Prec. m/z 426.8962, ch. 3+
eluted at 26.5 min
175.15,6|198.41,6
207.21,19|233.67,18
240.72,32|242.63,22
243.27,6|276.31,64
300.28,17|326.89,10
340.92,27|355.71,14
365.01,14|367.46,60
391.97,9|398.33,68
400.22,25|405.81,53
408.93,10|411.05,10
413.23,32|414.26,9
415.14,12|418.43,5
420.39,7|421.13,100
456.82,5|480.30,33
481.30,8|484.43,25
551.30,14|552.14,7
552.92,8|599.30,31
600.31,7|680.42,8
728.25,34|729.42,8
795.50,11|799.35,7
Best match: [+229.1629]-HLAEDAHTR - firm
Elemental formula: C51[13C]4H88N17[15N]O17
Precursor mass error: -0.9 ppm
Matched intensity: 85%
Protein: TBC1 domain family member 31 (PAPYR_2351, A0ABQ8UQ72)
Residues: 2761-2769
Protein's organism: Paratrimastix pyriformis
Observed mass: 1277.667 Da
Ion assignments:
175.15,6 (y1)|198.41,6 (unassigned)
207.21,19 (y3²⁺)|233.67,18 (y4-H2O²⁺)
240.72,32 (b2²⁺)|242.63,22 (y4²⁺)
243.27,6 (unassigned)|276.31,64 (y2)
300.28,17 (y5²⁺)|326.89,10 (unassigned)
340.92,27 (b4²⁺)|355.71,14 (y6-H2O²⁺)
365.01,14 (y6²⁺)|367.46,60 (b1)
391.97,9 (unassigned)|398.33,68 (b5²⁺)
400.22,25 (y7²⁺)|405.81,53 (unassigned)
408.93,10 (unassigned)|411.05,10 (unassigned)
413.23,32 (y3)|414.26,9 (y3 isotope)
415.14,12 (unassigned)|418.43,5 (unassigned)
420.39,7 (unassigned)|421.13,100 (p-H2O³⁺)
456.82,5 (y8²⁺)|480.30,33 (b2)
481.30,8 (b2 isotope)|484.43,25 (y4)
551.30,14 (b3)|552.14,7 (b3 isotope)
552.92,8 (b8²⁺)|599.30,31 (y5)
600.31,7 (y5 isotope)|680.42,8 (b4)
728.25,34 (y6)|729.42,8 (y6 isotope)
795.50,11 (b5)|799.35,7 (y7)

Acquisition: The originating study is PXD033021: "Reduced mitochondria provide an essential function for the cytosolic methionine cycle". Organism: Paratrimastix pyriformis. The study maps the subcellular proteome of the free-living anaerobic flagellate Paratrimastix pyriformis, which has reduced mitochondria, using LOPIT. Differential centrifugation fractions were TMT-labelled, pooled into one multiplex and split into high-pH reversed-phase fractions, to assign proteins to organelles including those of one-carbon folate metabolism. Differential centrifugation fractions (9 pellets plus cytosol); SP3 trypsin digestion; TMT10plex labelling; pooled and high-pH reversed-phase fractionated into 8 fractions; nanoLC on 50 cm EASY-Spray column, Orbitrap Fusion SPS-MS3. Conditions of this sample: material: cells; tmt channels: differential centrifugation subcellular fractions (LOPIT). The peptides come from proteins digested with trypsin. The fragmentation method was CID, and the measurements were made on Orbitrap Fusion. Expect fragment mass errors of up to 0.5 m/z.